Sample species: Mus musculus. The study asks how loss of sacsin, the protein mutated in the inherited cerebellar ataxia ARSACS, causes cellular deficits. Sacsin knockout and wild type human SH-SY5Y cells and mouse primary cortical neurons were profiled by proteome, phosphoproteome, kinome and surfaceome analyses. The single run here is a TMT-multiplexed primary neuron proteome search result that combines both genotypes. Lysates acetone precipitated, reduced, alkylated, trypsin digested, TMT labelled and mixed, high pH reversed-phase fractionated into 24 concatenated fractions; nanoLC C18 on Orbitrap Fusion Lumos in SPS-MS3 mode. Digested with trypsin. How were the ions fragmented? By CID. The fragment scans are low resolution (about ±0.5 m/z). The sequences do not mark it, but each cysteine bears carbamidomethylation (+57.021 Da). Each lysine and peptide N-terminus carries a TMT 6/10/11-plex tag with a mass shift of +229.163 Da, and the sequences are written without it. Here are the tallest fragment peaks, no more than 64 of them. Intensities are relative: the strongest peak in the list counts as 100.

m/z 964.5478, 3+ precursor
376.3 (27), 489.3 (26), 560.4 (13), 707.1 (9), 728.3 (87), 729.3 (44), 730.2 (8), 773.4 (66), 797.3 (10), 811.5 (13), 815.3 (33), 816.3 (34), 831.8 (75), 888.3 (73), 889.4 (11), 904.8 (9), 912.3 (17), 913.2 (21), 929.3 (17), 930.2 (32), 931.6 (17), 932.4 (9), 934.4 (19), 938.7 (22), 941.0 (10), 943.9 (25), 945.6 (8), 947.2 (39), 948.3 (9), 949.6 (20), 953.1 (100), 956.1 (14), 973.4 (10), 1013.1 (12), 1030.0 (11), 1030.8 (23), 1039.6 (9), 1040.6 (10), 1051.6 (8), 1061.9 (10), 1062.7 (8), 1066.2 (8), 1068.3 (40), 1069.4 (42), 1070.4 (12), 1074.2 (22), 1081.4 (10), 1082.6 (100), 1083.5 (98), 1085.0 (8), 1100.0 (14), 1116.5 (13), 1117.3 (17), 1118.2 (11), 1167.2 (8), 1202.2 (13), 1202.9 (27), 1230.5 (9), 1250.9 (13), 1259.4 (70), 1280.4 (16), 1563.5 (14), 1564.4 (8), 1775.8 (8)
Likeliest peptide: LPSQGNELPNPSVVLSTNSPAALK
Est. probability: 90%
Mods: only the fixed ones; Elemental formula: C122[13C]8H217N31[15N]2O40; Calculated mass: 2890.6170 Da; Precursor mass error: +1.6 ppm; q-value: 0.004
Fragment annotation: 1082.6 -> b19++, 728.3 -> y5+, 831.8 -> b14++, 888.3 -> b15++, 729.3 -> y5+ 13C, 1068.3 -> b8+, 815.3 -> y6+, 376.3 -> y1+, 489.3 -> y2+, 912.3 -> y16++ or y7-NH3+, 929.3 -> y7+, 931.6 -> b16++, 1117.3 -> y9+, 1202.2 -> b22++, 560.4 -> y3+, 1118.2 -> y9+ 13C, 1030.0 -> b18-H2O++, 1230.5 -> y10+, 1051.6 -> b8-NH3+